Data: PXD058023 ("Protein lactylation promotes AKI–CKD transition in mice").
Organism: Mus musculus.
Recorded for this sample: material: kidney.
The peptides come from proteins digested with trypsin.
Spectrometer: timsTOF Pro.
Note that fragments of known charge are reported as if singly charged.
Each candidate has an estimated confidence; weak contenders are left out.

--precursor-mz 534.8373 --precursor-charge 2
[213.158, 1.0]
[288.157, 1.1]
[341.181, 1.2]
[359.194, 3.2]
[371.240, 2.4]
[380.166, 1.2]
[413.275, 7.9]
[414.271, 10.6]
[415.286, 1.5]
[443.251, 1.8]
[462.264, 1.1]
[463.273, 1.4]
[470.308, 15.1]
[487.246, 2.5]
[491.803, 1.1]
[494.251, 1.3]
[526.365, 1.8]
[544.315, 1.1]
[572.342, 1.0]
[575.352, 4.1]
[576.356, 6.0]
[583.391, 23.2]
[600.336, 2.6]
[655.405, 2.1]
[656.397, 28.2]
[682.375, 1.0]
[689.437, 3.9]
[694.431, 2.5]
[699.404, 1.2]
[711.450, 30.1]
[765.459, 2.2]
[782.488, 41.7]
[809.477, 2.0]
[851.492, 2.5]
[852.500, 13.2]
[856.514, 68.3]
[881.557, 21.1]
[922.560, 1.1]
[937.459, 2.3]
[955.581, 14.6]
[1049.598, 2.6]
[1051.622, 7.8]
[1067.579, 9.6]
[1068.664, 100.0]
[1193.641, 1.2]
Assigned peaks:
414.271	y(4)
656.397	y(6)
856.514	y(7)
955.581	y(8)
213.158	b(2)
413.275	b(3)
526.365	b(4)
655.405	b(5)
809.477	b(7)
922.560	b(8)
1068.664	p
443.251	int(K(+72.02)LE)
Proposed sequence: LVK(+72.02)LEPGLK
Match probability: 75%